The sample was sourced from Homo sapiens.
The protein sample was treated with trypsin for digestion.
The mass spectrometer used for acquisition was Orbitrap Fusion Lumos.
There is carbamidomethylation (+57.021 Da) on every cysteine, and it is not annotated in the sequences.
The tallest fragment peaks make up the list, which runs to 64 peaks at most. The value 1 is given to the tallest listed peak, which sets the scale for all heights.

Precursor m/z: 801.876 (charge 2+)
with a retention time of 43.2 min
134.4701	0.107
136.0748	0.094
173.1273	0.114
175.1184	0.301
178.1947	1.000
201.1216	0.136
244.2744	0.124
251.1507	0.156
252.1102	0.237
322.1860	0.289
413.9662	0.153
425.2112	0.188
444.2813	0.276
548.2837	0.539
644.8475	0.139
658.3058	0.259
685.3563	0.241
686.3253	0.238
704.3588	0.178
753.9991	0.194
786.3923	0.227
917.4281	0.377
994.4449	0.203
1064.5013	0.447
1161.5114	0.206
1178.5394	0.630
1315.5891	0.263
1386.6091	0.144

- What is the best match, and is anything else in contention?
  1) SSIHNFMTHPEFR (99%)

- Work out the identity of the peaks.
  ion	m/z
y9+	1178.5394
y4+	548.2837
y8+	1064.5013
y7+	917.4281
y1+	175.1184
y2+	322.1860
y10+	1315.5891
y10++	658.3058
b6+	686.3253
internal-HN	252.1102
y6+	786.3923
y9-NH3+	1161.5114
b4+	425.2112
internal-IH	251.1507
internal-SI	201.1216
internal-SI-CO	173.1273

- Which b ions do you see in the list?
  b4 and b6.

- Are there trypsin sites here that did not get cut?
  None present.

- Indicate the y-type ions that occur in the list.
  y1, y2, y4, y6, y7, y8, y9 and y10.

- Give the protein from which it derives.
  Plasma membrane calcium-transporting ATPase 1 (ATP2B1, P20020), residues 1139 to 1151.